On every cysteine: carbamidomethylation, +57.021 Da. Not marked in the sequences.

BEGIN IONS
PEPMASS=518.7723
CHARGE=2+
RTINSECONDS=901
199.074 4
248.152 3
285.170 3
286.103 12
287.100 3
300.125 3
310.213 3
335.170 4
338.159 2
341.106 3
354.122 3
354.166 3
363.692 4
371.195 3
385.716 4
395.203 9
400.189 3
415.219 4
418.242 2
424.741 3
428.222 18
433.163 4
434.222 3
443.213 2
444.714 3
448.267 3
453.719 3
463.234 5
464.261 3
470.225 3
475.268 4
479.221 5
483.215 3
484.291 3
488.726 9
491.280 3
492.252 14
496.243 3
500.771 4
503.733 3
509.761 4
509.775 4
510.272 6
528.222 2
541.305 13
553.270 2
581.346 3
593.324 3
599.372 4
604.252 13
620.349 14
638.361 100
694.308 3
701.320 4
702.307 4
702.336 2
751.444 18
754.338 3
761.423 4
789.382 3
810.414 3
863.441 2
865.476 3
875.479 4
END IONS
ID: (+42.01)-ENLPISGHK, 90%
PTMs: acetylation on the N-terminus; Chemical formula: C45H73N13O15; Theoretical neutral mass: 1035.5349 Da; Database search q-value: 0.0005
Annotated peaks: 286.103 b2, 371.195 a3, 395.203 int(ISGH), 424.741 y8-17(2+), 428.222 y4, 479.221 b4-17, 492.252 int(PISGH), 496.243 b4, 509.775 parent-18(2+), 541.305 y5, 620.349 y6-18, 638.361 y6, 751.444 y7, 865.476 y8

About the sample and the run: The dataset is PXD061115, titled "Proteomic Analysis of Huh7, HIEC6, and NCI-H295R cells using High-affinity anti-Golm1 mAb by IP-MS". Origin (species): Homo sapiens. Sample conditions: strain: HIEC-6; treatment: anti-Golm1 (GP73) antibody pull-down; extract: immunoprecipitation. For digestion, trypsin was used. Source instrument: Bruker Daltonics timsTOF series.